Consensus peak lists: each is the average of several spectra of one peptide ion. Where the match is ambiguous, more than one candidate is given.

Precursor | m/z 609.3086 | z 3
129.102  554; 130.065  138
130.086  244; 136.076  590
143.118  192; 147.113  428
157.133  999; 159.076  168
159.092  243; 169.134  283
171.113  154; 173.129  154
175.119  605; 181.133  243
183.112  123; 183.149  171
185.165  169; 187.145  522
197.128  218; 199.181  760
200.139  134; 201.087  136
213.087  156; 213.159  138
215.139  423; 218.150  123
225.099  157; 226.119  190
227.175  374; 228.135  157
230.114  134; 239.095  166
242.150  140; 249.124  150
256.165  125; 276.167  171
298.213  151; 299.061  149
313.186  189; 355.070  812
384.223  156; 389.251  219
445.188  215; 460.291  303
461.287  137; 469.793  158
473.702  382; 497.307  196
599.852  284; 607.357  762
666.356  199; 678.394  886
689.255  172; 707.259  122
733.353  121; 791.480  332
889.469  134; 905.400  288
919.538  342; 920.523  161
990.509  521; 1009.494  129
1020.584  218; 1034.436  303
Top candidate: SDM(ox)GGAATVTGALAFAITR (confidence 0.99)
Mods: oxidation on M3 | From protein: Peptidase B (pepB, P37095) | Species: Escherichia coli
Explained peaks:
175.119: y1 +R
276.167: y2 +T
389.251: y3 +I
460.291: y4 +A
607.357: y5 +F
678.394: y6 +A
791.480: y7 +L
919.538: y9 +GA
1020.584: y10 +T
689.255: b8-H2O
230.114: internal-TGA
242.150: internal-GAL
256.165: internal-ALA
313.186: internal-GALA
461.287: y4 iso1

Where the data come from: Taxonomy: Escherichia coli. The peptide ions were fragmented by HCD.